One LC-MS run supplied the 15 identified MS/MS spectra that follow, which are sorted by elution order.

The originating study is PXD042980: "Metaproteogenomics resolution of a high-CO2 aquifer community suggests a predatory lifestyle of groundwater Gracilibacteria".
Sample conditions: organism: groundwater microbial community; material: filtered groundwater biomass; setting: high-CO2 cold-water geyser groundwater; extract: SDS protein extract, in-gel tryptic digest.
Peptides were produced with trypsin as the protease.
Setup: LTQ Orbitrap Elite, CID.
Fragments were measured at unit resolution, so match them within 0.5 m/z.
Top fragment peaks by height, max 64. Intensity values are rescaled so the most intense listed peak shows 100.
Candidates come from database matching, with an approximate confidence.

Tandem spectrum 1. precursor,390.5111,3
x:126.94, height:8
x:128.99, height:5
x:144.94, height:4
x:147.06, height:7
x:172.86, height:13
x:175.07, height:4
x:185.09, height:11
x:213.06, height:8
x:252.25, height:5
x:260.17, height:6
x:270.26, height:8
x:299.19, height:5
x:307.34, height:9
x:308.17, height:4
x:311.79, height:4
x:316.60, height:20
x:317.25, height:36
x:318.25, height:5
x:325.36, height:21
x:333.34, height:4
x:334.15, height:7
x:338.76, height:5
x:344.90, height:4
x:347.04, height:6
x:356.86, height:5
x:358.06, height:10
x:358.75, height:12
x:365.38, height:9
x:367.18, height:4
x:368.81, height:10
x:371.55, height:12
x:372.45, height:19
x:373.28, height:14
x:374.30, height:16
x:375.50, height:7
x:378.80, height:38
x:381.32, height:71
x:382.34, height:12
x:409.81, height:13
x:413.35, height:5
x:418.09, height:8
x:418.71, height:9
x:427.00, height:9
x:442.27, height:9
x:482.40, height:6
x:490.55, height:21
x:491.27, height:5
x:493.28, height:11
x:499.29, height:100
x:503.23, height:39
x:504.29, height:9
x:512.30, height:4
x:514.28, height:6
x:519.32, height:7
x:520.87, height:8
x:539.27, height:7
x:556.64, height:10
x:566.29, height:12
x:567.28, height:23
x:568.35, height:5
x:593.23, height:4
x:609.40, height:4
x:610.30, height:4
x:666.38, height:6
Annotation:
y9++	499.29
y5+	503.23
y3+	317.25
y6++	316.60
b2+	172.86
y10++	556.64
y5+ isotope	504.29
b8++	427.00
y8++	442.27
b5++	270.26
b5+	539.27
b6++	334.15
y1+	147.06
y2+	260.17
y5++	252.25
b10++	512.30
What it could be: {"GDNHDQDAGIK": "firm, 99%"}
Formula: C46H72N16O20

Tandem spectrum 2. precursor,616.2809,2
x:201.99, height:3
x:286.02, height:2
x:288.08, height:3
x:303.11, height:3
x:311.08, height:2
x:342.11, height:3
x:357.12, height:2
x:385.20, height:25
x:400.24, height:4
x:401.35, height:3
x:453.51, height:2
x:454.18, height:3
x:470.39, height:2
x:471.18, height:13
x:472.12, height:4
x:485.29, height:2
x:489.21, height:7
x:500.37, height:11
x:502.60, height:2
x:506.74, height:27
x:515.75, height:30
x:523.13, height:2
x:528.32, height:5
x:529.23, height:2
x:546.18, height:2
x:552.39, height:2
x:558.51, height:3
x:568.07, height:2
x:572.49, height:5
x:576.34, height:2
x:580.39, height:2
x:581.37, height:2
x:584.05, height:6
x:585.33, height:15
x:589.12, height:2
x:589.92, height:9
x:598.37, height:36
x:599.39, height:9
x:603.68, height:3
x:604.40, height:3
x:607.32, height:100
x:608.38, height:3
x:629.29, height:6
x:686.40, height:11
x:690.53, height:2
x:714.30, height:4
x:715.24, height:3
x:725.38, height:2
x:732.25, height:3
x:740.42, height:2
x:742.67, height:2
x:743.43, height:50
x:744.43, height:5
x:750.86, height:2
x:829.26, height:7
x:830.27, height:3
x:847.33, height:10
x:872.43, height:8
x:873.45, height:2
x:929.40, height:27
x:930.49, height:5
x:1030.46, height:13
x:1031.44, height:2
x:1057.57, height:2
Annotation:
precursor-H2O++	607.32
y7+	743.43
y10++	515.75
y10-H2O++	506.74
y9+	929.40
y3+	385.20
b7-H2O+	585.33
y10+	1030.46
b5-H2O+	471.18
y4+	500.37
y6+	686.40
b9+	847.33
y8+	872.43
b5+	489.21
b9-H2O+	829.26
y5+	629.29
y9+ isotope	930.49
y7+ isotope	744.43
b6-H2O+	528.32
b8-H2O+	714.30
b4-H2O+	342.11
b3+	303.11
b2+	201.99
b8+	732.25
y2+	288.08
b6+	546.18
b3-NH3+	286.02
y8+ isotope	873.45
y10+ isotope	1031.44
What it could be: {"SNTGEGGEDPLR": "firm, 99%"}
Formula: C48H78N16O22

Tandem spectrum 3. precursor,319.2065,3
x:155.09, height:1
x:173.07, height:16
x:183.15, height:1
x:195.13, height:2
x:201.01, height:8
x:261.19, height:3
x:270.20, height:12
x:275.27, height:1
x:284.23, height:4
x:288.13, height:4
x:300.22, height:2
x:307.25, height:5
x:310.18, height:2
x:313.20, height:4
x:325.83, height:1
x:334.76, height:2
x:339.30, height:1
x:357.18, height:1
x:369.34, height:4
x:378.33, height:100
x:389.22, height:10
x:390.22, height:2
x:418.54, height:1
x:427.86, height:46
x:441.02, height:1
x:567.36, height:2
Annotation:
y6++	378.33
y7++	427.86
a2+	173.07
y2-H2O+	270.20
y3+	389.22
b2+	201.01
y6-H2O++	369.34
y2+	288.13
b5++	284.23
precursor-H2O+++	313.20
b6++	334.76
b5+	567.36
y3+ isotope	390.22
What it could be: {"TVRPITIR": "firm, 99%"}
Formula: C42H78N14O11

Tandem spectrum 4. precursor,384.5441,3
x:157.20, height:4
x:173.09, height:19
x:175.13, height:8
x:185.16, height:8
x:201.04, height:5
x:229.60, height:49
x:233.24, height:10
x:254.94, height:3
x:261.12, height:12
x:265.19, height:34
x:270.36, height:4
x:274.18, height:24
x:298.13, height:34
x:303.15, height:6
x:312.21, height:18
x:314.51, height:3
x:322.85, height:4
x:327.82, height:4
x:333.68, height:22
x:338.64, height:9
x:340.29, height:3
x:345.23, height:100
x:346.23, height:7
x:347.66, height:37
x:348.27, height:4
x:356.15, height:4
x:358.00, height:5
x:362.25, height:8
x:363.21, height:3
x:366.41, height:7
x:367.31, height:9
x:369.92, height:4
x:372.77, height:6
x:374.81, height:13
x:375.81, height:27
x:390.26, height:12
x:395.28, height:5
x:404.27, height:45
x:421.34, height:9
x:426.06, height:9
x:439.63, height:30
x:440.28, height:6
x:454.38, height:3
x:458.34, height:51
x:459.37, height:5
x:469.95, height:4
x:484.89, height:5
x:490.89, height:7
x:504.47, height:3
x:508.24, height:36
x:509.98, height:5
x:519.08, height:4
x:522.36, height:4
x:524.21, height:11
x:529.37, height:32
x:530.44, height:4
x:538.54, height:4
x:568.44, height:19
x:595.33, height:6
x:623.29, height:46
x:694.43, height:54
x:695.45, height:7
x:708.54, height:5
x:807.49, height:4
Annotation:
y3+	345.23
b7+	694.43
y4+	458.34
y4++	229.60
b6+	623.29
b8++	404.27
b7++	347.66
y5++	265.19
y5+	529.37
b9++	439.63
y2+	274.18
y3++	173.09
b6++	312.21
b5+	524.21
b7-H2O++	338.64
y1+	175.13
b7+ isotope	695.45
y4+ isotope	459.37
y5+ isotope	530.44
b8+	807.49
What it could be: {"DAHEAVALAVR": "firm, 99%"}
Formula: C49H82N16O16

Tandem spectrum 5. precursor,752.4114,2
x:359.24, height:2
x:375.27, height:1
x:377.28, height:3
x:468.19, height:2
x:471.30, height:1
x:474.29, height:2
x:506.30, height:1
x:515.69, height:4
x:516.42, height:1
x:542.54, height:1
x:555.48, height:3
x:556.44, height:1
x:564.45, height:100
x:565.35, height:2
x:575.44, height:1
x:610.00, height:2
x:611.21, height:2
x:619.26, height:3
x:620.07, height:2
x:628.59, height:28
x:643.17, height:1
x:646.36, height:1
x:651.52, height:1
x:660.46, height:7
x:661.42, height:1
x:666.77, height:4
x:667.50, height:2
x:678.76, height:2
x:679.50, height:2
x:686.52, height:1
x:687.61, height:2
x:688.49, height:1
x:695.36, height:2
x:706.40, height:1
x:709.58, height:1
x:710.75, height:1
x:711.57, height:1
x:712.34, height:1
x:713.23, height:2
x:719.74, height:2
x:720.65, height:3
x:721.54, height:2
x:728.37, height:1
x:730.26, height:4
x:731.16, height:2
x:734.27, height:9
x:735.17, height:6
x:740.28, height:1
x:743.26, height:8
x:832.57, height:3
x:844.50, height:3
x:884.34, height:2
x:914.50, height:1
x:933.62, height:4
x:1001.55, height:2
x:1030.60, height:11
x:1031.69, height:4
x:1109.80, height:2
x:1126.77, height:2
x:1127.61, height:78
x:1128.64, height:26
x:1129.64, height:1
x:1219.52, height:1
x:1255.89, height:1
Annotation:
y11++	564.45
y11+	1127.61
y12++	628.59
y11+ isotope	1128.64
y10+	1030.60
precursor-H2O++	743.26
y6+	660.46
y10+ isotope	1031.69
y9+	933.62
y11-H2O++	555.48
b8+	844.50
b3+	377.28
y8+	832.57
b3-H2O+	359.24
y6+ isotope	661.42
What it could be: {"FTKPPTGDTLAISR": "firm, 99%"}
Formula: C67H110N18O21

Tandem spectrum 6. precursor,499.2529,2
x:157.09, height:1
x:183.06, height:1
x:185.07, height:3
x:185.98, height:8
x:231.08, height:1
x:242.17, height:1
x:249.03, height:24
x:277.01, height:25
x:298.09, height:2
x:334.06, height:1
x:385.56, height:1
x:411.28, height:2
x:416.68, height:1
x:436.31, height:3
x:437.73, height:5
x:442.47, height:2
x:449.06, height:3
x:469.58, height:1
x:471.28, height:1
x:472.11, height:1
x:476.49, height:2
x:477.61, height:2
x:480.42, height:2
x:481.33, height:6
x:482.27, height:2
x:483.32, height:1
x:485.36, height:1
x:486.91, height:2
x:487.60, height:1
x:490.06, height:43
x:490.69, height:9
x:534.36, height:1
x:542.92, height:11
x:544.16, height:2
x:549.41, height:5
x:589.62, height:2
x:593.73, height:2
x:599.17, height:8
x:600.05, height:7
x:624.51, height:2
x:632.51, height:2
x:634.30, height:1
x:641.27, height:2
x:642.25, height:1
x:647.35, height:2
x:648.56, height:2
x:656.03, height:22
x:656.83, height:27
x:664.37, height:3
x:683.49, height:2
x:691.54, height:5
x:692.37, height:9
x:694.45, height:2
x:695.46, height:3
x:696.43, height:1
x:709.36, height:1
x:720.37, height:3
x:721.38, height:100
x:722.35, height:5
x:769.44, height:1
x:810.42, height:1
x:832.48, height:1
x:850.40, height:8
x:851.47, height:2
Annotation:
y7+	721.38
precursor-H2O++	490.06
b2+	277.01
a2+	249.03
y8+	850.40
y7+ isotope	722.35
y5+	549.41
y6+	664.37
y4+	436.31
b4+	449.06
What it could be: {"FEGDLFAAK": "firm, 99%"}
Formula: C47H68N10O14

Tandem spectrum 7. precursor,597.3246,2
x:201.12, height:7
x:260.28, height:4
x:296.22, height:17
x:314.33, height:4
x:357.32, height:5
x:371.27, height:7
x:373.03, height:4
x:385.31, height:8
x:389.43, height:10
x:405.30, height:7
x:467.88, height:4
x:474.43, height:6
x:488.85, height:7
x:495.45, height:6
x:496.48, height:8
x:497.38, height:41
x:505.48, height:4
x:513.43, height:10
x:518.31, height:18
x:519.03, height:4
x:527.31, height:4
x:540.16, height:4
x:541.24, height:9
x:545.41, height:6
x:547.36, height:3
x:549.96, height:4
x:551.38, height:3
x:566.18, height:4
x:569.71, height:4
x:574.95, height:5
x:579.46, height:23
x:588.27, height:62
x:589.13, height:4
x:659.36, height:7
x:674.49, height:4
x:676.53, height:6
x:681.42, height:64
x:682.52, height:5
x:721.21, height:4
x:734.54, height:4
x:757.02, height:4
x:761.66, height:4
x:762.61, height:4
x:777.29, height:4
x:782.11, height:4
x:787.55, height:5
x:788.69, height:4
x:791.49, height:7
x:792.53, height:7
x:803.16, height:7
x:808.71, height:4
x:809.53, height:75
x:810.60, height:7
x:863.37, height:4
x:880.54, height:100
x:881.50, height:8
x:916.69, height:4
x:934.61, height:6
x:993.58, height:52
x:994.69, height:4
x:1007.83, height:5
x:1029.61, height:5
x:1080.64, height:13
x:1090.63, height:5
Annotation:
y7+	880.54
y6+	809.53
y5+	681.42
precursor-H2O++	588.27
y8+	993.58
y8++	497.38
y4+	518.31
b3-H2O+	296.22
y9+	1080.64
y3+	389.43
b5+	513.43
y9++	541.24
b4+	385.31
y7+ isotope	881.50
b6-NH3+	659.36
y6++	405.30
y6-NH3+	792.53
y6+ isotope	810.60
y3-H2O+	371.27
b2+	201.12
y6-H2O+	791.49
b8+	934.61
b6+	676.53
b5-H2O+	495.45
a4+	357.32
b9-H2O+	1029.61
y5+ isotope	682.52
b7-H2O+	787.55
y2+	260.28
b3+	314.33
y8+ isotope	994.69
What it could be: {"LSLAQYEELK": "firm, 99%"}
Formula: C54H88N12O18

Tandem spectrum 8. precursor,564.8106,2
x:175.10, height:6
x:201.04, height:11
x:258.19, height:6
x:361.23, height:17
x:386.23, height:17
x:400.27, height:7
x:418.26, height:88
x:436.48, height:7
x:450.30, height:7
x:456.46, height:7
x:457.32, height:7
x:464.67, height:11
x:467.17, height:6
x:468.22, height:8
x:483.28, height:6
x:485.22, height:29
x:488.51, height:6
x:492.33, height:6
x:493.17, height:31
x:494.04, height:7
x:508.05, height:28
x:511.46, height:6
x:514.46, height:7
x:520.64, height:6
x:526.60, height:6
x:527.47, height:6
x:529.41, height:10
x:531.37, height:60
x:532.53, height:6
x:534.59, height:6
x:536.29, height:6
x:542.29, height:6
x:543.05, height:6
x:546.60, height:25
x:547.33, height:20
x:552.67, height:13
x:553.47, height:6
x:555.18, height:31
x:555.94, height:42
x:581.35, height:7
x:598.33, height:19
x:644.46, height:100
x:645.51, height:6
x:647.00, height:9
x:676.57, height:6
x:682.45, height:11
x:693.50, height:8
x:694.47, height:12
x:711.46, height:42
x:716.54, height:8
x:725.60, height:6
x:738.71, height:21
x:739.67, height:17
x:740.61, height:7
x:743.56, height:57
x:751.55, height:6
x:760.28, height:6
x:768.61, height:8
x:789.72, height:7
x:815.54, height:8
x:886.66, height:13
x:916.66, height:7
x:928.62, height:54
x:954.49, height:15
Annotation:
y5+	644.46
y3+	418.26
y4+	531.37
y6+	743.56
y8+	928.62
precursor-H2O++	555.94
b7+	711.46
b5+	485.22
b6+	598.33
b4+	386.23
y2+	361.23
b9+	954.49
b7-NH3+	694.47
b2+	201.04
y9++	529.41
b7-H2O+	693.50
b5-NH3+	468.22
b8+	768.61
b6-NH3+	581.35
a5+	457.32
y3-H2O+	400.27
y7++	436.48
b3+	258.19
y5+ isotope	645.51
y4+ isotope	532.53
b5-H2O+	467.17
y1+	175.10
What it could be: {"AEGQVLLGWR": "firm, 99%"}
Formula: C51H81N15O14

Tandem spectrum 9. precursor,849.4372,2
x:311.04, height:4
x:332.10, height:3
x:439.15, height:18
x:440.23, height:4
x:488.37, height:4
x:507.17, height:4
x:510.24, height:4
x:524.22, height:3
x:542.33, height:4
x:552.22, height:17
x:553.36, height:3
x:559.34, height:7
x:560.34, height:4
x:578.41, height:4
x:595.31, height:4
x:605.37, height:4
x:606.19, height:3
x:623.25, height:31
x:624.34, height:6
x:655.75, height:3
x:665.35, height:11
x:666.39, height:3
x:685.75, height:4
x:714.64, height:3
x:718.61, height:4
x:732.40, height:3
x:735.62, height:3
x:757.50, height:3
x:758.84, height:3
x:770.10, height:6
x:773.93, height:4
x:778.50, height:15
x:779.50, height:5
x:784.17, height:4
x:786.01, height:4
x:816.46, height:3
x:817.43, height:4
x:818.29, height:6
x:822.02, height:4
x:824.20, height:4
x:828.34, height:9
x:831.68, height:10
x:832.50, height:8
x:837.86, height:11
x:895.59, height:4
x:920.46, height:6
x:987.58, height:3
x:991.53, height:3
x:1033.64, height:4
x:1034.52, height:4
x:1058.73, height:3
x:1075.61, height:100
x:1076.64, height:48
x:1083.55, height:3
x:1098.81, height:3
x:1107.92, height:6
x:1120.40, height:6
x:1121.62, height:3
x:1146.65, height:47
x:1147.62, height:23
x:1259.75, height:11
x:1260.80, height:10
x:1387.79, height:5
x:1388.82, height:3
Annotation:
y10+	1075.61
y10+ isotope	1076.64
y11+	1146.65
b5+	623.25
y11+ isotope	1147.62
b3+	439.15
b4+	552.22
y7+	778.50
y12+	1259.75
y6+	665.35
y12+ isotope	1260.80
b8+	920.46
b5+ isotope	624.34
y7+ isotope	779.50
y13+	1387.79
y5+	578.41
b9+	1033.64
b2+	311.04
b5-H2O+	605.37
y4+	507.17
a5+	595.31
b3+ isotope	440.23
a4+	524.22
b4+ isotope	553.36
y13+ isotope	1388.82
y6+ isotope	666.39
What it could be: {"M[Oxidation]YQIAPSILSANFAR": "firm, 99%"}
Formula: C76H120N20O22S

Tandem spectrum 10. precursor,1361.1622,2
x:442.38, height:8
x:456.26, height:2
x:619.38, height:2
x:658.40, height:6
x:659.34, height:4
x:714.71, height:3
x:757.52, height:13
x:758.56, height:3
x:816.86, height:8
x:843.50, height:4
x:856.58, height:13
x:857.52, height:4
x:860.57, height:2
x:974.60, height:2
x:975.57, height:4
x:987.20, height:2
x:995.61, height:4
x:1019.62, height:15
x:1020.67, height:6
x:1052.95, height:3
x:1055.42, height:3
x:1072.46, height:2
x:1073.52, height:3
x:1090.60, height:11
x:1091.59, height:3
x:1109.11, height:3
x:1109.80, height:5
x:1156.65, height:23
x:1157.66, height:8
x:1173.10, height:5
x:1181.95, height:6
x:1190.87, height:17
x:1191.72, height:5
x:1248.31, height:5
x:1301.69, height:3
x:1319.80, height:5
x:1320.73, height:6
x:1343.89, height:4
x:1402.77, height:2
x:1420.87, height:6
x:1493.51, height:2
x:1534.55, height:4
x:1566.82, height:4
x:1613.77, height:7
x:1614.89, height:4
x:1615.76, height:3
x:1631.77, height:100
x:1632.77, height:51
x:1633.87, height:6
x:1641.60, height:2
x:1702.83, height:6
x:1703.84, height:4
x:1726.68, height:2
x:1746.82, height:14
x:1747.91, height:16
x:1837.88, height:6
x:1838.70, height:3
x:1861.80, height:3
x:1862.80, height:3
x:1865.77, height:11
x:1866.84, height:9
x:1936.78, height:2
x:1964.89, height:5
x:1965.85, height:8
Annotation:
y14+	1631.77
y14+ isotope	1632.77
y10+	1156.65
y20++	1190.87
y15+ isotope	1747.91
y9+	1019.62
y15+	1746.82
y7+	757.52
y8+	856.58
b9+	1090.60
b15+	1865.77
b15+ isotope	1866.84
y10+ isotope	1157.66
y4+	442.38
y14-H2O+	1613.77
y12+	1420.87
a15+	1837.88
y6+	658.40
y9+ isotope	1020.67
b14+	1702.83
y21++	1248.31
b16+	1964.89
y11+	1319.80
b14+ isotope	1703.84
b7-NH3+	843.50
b8+	975.57
y8+ isotope	857.52
y17++	995.61
y19++	1109.11
b9-NH3+	1073.52
b9+ isotope	1091.59
y7+ isotope	758.56
b9-H2O+	1072.46
b7+	860.57
What it could be: {"LLDYLNQDDPNTYHYVVSEPLGR": "firm, 99%"}
Formula: C122H181N31O40

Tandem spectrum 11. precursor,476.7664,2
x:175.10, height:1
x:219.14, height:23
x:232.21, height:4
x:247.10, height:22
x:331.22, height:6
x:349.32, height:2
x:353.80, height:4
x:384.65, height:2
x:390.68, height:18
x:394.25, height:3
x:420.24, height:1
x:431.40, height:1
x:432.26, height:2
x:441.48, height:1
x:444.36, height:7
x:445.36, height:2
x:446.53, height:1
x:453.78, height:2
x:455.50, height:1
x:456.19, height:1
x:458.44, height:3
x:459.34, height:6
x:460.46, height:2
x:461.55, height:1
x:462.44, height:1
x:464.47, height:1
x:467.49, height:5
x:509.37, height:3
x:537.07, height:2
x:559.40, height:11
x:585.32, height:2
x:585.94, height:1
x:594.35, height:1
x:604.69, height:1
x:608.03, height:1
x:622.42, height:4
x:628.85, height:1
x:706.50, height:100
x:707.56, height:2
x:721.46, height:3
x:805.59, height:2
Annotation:
y6+	706.50
a2+	219.14
b2+	247.10
y5+	559.40
y4+	444.36
y3+	331.22
b5+	622.42
y2+	232.21
y6++	353.80
b3+	394.25
b6+	721.46
b4+	509.37
y4+ isotope	445.36
y6+ isotope	707.56
What it could be: {"FVFDLVGR": "firm, 99%"}
Formula: C46H69N11O11

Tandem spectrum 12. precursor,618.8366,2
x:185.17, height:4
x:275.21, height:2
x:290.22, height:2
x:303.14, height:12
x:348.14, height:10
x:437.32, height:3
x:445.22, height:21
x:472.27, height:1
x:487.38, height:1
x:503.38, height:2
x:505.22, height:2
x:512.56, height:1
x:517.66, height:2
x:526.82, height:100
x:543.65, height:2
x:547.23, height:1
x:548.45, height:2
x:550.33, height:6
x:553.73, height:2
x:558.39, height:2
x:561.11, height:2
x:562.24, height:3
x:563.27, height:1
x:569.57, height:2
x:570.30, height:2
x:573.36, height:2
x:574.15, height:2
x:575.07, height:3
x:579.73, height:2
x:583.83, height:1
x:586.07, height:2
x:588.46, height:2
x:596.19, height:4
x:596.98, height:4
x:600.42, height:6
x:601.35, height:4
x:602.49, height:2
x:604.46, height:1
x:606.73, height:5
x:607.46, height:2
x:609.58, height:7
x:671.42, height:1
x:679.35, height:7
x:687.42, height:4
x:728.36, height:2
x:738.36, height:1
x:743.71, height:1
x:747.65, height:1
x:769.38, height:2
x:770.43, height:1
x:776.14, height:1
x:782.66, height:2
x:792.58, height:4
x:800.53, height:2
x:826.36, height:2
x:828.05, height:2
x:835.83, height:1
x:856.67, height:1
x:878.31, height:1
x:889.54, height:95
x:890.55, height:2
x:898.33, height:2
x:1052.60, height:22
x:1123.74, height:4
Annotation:
y8++	526.82
y7+	889.54
y8+	1052.60
b4+	445.22
b3+	348.14
y5+	679.35
y4+	550.33
y6+	792.58
y9+	1123.74
b6+	687.42
b2+	185.17
y9++	562.24
y3+	437.32
b7+	800.53
b5+	558.39
y7+ isotope	890.55
What it could be: {"IAYPLELFDR": "firm, 99%"}
Formula: C59H89N13O16

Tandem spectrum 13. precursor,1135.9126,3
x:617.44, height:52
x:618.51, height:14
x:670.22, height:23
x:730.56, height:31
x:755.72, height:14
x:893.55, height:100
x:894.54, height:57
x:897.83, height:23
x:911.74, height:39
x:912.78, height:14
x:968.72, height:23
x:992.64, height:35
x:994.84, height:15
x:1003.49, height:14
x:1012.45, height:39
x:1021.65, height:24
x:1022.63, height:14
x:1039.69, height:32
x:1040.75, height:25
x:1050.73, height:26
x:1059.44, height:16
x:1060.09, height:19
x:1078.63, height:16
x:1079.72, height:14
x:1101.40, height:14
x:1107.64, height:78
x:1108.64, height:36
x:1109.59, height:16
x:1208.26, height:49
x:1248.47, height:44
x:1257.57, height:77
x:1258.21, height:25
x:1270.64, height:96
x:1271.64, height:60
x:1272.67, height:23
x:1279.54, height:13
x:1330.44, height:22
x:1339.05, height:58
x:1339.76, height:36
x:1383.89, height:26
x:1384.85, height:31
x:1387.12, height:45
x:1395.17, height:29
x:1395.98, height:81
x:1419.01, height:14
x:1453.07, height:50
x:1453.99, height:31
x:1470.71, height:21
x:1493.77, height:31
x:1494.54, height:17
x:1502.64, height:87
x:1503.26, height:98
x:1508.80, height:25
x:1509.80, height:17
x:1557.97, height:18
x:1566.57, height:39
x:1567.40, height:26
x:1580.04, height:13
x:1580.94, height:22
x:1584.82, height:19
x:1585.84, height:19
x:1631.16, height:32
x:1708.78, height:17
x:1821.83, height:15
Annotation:
y7+	893.55
y10+	1270.64
b28++	1502.64
y9+	1107.64
b24++	1257.57
y10+ isotope	1271.64
b25++	1339.05
y7+ isotope	894.54
y5+	617.44
b27++	1453.07
b20++	1012.45
b18++	911.74
b29++	1566.57
y9+ isotope	1108.64
y8+	992.64
b10+	1039.69
y6+	730.56
b26++	1395.17
y11+	1383.89
b10+ isotope	1040.75
b15+	1508.80
b10-H2O+	1021.65
b13++	670.22
b19++ or b9+	968.72
y12+	1470.71
y13+	1584.82
y13+ isotope	1585.84
b15+ isotope	1509.80
b10-H2O+ isotope	1022.63
y5+ isotope	618.51
b16+	1580.04
What it could be: {"EFAIVALHSAPSDAVAEINSLYDVYLDVQQK": "firm, 99%"}
Formula: C154H237N37O50

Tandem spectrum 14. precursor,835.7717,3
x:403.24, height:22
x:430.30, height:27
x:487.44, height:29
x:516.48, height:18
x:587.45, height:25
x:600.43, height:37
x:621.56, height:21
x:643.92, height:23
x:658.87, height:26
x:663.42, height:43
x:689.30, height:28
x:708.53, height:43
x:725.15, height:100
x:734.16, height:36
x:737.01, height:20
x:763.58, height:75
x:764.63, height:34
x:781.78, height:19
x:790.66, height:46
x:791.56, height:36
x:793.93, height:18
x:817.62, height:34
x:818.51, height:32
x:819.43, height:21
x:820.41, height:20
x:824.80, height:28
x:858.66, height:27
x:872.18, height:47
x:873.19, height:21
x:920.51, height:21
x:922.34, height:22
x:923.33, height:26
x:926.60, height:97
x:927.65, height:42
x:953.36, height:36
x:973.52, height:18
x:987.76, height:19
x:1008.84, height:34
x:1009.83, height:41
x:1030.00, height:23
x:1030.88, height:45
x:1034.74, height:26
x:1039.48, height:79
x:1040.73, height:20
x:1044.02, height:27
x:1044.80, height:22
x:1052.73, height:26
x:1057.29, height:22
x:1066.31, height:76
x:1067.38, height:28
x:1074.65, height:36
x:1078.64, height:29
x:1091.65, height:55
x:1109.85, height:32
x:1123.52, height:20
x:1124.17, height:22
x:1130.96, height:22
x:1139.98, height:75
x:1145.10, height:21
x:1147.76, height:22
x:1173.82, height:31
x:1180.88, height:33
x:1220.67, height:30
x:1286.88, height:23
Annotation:
b15-H2O++	725.15
y8+	926.60
y9+	1039.48
y21++	1066.31
y22++	1139.98
y7+	763.58
b17++	872.18
b16++	790.66
y20++	1030.88
y8+ isotope	927.65
b19++	1009.83
y6+	600.43
b18++	953.36
b15++	734.16
y7+ isotope	764.63
y5+	487.44
b11+	1078.64
y4+	430.30
b22++	1123.52
What it could be: {"NLFAGNGYAGLSETALYYIGGIIK": "good, 90%"}
Formula: C117H177N27O34

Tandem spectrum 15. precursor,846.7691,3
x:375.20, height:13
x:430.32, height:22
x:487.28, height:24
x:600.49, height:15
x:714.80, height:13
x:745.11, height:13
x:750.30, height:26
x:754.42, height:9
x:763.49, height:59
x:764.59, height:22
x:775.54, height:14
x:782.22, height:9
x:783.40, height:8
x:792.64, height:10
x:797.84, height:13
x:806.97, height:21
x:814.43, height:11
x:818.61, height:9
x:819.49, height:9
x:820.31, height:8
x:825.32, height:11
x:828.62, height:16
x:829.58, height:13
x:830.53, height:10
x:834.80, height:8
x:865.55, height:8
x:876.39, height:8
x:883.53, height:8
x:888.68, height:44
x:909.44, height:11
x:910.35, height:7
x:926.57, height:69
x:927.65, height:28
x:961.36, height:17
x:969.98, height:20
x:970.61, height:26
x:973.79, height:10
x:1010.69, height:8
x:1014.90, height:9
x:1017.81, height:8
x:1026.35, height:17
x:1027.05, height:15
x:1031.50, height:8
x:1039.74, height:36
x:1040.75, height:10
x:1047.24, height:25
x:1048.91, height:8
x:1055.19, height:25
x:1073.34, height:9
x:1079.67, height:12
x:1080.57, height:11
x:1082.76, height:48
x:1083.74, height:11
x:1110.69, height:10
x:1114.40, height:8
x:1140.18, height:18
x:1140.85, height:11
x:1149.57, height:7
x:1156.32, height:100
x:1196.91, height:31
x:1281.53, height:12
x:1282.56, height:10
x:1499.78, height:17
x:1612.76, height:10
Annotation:
y22++	1156.32
y8+	926.57
y7+	763.49
y21++	1082.76
b17++	888.68
y9+	1039.74
b23++	1196.91
y8+ isotope	927.65
b15++	750.30
b20++	1055.19
y20++	1047.24
y5+	487.28
y7+ isotope	764.59
y4+	430.32
b18++	969.98
b22++	1140.18
b15+	1499.78
y18++ or b18-H2O++	961.36
y6+	600.49
b14++	714.80
b3+	375.20
b11+	1079.67
b13+	1281.53
b9+	909.44
b13+ isotope	1282.56
b16+	1612.76
y9+ isotope	1040.75
y10+	1110.69
b9+ isotope	910.35
b12-NH3+	1149.57
What it could be: {"NLFAGDGYAGLSDFALYYIGGIIK": "firm, 99%"}
Formula: C121H176N26O34